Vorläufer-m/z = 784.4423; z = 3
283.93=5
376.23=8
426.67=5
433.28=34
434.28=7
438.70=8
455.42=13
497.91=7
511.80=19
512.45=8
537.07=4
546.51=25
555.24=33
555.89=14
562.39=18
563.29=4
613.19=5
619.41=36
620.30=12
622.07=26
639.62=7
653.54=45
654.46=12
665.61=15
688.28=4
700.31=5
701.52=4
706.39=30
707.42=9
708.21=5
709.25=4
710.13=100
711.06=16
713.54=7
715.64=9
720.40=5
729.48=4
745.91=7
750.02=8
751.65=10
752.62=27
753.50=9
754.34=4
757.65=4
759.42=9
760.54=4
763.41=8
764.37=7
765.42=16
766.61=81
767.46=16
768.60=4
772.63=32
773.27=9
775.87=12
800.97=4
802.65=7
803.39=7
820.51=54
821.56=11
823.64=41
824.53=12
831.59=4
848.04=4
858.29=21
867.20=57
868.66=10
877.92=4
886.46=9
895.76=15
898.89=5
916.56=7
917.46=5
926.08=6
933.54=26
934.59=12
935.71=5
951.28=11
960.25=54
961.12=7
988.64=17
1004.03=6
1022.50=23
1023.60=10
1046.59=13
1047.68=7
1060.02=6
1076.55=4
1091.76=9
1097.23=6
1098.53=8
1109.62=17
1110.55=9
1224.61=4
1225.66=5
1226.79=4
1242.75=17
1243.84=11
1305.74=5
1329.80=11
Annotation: 376.23: y1+ | 433.28: y2+ | 434.28: y2+ iso1 | 455.42: b8++ | 511.80: b9++ | 546.51: b10-H2O++ | 555.24: b10++ | 562.39: y3+ | 563.29: y3+ iso1 | 619.41: y4+ | 620.30: y4+ iso1 | 622.07: y10++ | 653.54: b12++ | 665.61: y11++ | 706.39: y5+ | 710.13: b13++ | 763.41: b6-H2O+ | 766.61: b14++ | 803.39: y6-NH3+ | 820.51: y6+ | 821.56: y6+ iso1 | 823.64: b15++ | 867.20: b16++ | 895.76: b17++ | 916.56: y7-NH3+ | 917.46: y7-NH3+ iso1 | 933.54: y7+ | 934.59: y7+ iso1 | 951.28: b18-H2O++ | 960.25: b18++ | 988.64: b19++ | 1022.50: b9+ | 1023.60: b9+ iso1 | 1046.59: y8+ | 1047.68: y8+ iso1 | 1109.62: b10+ | 1110.55: b10+ iso1 | 1242.75: y10+ | 1243.84: y10+ iso1 | 1305.74: b12+ | 1329.80: y11+
Best hit: (tmt)-AHQGTGAGISPVILNSGEGK(tmt)
Probability: 0.99
Runners-up: -
Formula: C96[13C]8H173N27[15N]2O32; Theoretical neutral mass: 2350.3011 Da; Mass error: +1.7 ppm; Matched intensity: 67%; Bond coverage: 11 of 19; Taxon: Homo sapiens; Residues the ladder does not order: A1-G8, P11-V12

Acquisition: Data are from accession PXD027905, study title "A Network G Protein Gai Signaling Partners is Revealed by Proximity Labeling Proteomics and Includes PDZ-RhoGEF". Species: Homo sapiens. The peptides result from digestion with trypsin. Instrument = Orbitrap Fusion; fragmentation = CID. Fragment tolerance: 0.5 m/z.